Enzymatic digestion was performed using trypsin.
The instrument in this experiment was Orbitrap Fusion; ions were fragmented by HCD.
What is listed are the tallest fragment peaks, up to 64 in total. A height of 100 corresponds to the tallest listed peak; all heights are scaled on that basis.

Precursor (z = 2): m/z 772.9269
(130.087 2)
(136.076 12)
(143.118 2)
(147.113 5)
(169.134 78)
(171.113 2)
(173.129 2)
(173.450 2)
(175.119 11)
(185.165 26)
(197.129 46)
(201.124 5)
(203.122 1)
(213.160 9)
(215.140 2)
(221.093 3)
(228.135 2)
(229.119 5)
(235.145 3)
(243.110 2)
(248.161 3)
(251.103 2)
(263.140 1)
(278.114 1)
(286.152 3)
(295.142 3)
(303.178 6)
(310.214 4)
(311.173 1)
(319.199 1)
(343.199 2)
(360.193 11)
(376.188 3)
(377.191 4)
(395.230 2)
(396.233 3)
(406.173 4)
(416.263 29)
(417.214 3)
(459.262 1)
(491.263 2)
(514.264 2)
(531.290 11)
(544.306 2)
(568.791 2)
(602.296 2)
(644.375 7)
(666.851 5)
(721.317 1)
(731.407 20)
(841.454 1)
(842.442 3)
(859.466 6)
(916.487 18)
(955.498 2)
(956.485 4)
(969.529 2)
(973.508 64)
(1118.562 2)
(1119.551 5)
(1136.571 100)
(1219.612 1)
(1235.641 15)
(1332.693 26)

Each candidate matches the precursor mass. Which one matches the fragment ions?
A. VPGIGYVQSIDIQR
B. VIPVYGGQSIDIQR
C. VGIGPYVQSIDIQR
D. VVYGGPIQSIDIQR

B, VIPVYGGQSIDIQR. Ion types: b and y; matched: 8 for A, 16 for B, 7 for C and 7 for D.

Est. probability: 0.99
Interpreted peaks: 136.076 [imm. Y], 169.134 [int PV-CO], 173.129 [int SI-CO], 175.119 [y1], 185.165 [a2], 197.129 [int PV], 201.124 [int SI], 213.160 [b2], 221.093 [int YG], 229.119 [int ID], 235.145 [int VY-CO], 243.110 [int GGQ], 263.140 [int VY], 278.114 [int YGG], 286.152 [y2-NH3], 303.178 [y2], 310.214 [b3], 360.193 [int PVY], 406.173 [int YGGQ], 416.263 [y3], 417.214 [int PVYG], 514.264 [y4-NH3], 531.290 [y4], 568.791 [y10(2+)], 602.296 [int PVYGGQ], 644.375 [y5], 666.851 [y12(2+)], 731.407 [y6], 841.454 [y7-H2O], 842.442 [y7-NH3], 859.466 [y7], 916.487 [y8], 955.498 [y9-H2O], 956.485 [y9-NH3], 973.508 [y9], 1118.562 [y10-H2O], 1119.551 [y10-NH3], 1136.571 [y10], 1235.641 [y11], 1332.693 [y12]